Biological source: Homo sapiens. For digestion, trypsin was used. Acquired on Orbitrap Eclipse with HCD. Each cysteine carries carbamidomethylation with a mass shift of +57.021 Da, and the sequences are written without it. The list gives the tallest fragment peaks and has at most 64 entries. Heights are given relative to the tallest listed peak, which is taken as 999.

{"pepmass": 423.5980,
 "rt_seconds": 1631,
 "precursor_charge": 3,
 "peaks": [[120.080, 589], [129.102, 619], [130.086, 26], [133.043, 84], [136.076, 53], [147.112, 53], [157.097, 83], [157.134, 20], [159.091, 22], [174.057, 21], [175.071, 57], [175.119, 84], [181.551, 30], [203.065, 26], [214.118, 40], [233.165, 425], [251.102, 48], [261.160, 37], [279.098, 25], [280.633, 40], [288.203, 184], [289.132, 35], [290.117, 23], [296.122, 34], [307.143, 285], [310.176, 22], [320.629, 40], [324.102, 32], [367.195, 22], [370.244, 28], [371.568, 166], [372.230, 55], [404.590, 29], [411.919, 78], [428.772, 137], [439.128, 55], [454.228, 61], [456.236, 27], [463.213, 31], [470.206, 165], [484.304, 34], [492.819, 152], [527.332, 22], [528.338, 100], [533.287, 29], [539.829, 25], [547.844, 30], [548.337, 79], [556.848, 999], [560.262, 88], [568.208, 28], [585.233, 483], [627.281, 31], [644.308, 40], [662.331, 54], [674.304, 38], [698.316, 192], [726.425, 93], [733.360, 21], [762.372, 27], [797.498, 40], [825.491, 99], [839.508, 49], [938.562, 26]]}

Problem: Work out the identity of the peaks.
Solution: 175.119 (y1) | 288.203 (y2) | 372.230 (y6++) | 428.772 (y7++) | 492.819 (y8++) | 528.338 (y9++) | 556.848 (y10++) | 371.568 (y10+++) | 404.590 (y11+++) | 157.097 (b2) | 214.118 (b3) | 726.425 (y6-NH3) | 839.508 (y7-NH3) | 484.304 (y8-NH3++) | 548.337 (y10-NH3++) | 129.102 (a2) | 370.244 (int(GAKL))

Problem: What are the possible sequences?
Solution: GVGAKLGLREIR 0.99